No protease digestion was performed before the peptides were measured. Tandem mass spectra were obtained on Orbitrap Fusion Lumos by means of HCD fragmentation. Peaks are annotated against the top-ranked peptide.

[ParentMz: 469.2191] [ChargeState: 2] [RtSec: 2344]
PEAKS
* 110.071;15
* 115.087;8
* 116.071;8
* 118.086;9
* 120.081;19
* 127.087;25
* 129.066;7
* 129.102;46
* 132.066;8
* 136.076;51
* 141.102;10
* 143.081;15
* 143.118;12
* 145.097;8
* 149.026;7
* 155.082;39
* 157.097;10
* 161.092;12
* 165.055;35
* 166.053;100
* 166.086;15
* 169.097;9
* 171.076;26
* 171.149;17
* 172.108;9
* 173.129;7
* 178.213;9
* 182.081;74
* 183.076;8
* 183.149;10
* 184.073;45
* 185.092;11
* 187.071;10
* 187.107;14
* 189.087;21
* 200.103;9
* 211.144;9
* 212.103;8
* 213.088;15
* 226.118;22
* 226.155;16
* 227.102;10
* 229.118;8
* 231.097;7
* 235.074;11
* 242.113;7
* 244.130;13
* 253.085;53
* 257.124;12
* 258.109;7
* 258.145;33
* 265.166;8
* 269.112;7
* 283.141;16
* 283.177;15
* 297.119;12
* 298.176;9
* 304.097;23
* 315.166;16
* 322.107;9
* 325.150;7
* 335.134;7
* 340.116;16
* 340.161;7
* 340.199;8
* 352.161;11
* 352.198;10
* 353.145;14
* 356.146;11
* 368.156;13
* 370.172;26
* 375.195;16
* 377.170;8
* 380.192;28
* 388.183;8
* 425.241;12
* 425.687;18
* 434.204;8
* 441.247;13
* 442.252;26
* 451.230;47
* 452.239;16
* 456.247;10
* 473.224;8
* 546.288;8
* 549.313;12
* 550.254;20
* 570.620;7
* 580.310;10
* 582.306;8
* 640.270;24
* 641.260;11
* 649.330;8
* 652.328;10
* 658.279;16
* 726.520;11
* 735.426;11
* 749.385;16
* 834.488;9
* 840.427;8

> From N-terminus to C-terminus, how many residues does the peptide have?
Number of residues: 9.

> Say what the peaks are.
166.053 (y1), 253.085 (y2), 340.116 (y3), 550.254 (y5), 200.103 (b2), 388.183 (b4), 189.087 (y2-CH4SO), 235.074 (y2-H2O), 322.107 (y3-H2O), 183.076 (b2-NH3), 370.172 (b4-H2O), 580.310 (b6-H2O), 172.108 (a2)

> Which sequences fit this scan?
QASTPLSSM[Oxidation]
ID confidence: 0.99
Lower-ranked matches: none in contention